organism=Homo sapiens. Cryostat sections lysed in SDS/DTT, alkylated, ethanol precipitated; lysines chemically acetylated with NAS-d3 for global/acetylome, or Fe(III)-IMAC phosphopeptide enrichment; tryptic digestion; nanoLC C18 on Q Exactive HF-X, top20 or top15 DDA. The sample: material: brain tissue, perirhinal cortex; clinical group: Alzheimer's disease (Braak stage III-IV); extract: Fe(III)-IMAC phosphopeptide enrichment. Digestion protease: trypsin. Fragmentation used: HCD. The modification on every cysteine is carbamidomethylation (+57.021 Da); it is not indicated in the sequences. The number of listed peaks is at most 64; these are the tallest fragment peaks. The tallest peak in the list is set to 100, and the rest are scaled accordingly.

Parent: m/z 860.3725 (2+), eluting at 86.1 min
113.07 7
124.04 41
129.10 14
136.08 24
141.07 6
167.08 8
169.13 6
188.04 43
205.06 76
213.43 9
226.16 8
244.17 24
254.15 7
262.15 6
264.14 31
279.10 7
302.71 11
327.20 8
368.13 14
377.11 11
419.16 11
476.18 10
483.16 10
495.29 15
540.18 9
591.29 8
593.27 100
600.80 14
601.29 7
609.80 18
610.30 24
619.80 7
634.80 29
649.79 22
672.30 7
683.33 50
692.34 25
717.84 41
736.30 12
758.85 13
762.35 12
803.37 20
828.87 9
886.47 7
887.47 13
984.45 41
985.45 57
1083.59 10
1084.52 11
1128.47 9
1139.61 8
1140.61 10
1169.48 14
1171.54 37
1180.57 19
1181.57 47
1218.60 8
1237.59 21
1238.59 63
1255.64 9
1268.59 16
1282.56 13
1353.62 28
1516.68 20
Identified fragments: 244.17 -> y2 | 593.27 -> y5 | 692.34 -> y6 | 984.45 -> y8 | 1180.57 -> y10 | 1237.59 -> y11 | 205.06 -> b2 | 368.13 -> b3 | 483.16 -> b4 | 540.18 -> b5 | 736.30 -> b7 | 129.10 -> y1-H2O | 226.16 -> y2-H2O | 327.20 -> y3-H3PO4 | 495.29 -> y5-H3PO4 | 803.37 -> y7-H2O | 886.47 -> y8-H3PO4 | 1139.61 -> y11-H3PO4 | 610.30 -> y11-H2O++ | 141.07 -> b2-CH4SO | 419.16 -> b4-CH4SO | 476.18 -> b5-CH4SO | 672.30 -> b7-CH4SO | 254.15 -> GPV internal | 136.08 -> imm Y | 1140.61 -> y11-H3PO4 isotope
Leading candidate: GM[+15.9949]YDGPVYEVPAT[+79.9663]PK (very high, 99%)
Mods: oxidation on M2 and phosphorylation on T13 | Molecular formula: C74H111N16O27PS | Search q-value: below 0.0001 | Order not fixed by the main ion series: G1-M2, P6-V7, Y8-E9, P11-T13, P14-K15